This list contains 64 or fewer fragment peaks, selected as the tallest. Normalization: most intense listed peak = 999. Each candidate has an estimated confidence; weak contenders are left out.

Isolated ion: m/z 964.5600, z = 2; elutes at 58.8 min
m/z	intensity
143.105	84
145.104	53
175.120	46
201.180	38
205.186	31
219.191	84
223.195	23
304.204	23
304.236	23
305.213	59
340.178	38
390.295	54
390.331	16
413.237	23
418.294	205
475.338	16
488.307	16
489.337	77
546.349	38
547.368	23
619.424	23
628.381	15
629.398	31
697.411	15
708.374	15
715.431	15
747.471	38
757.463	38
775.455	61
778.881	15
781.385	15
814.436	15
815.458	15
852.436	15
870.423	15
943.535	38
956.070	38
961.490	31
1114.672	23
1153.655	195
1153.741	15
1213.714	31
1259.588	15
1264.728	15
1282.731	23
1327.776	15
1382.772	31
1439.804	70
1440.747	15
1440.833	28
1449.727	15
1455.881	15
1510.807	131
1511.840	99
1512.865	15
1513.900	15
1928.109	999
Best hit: (itraq8)-LAGTQPLEVLEAVQR, probability 99%
Molecular formula: C78[13C]7H146N23[15N]O26
Calculated monoisotopic mass: 1927.1045 Da
Bonds covered: 7 of 14
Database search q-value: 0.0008
Neutral mass: 1927.105 Da
Ions assigned: 175.120 y1; 305.213 cleaved tag; 390.295 a1; 418.294 b1; 489.337 b2; 546.349 b3; 629.398 b4-H2O; 697.411 y6-H2O; 747.471 a5; 757.463 b5-H2O; 775.455 b5; 943.535 y8; 1153.655 y10; 1213.714 b9; 1382.772 y12; 1439.804 y13; 1510.807 y14; 1928.109 parent

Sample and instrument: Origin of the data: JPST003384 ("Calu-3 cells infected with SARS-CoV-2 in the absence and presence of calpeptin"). Origin (species): Homo sapiens. Proteins were proteolysed with trypsin. The mass spectrometer used for acquisition was TripleTOF 5600.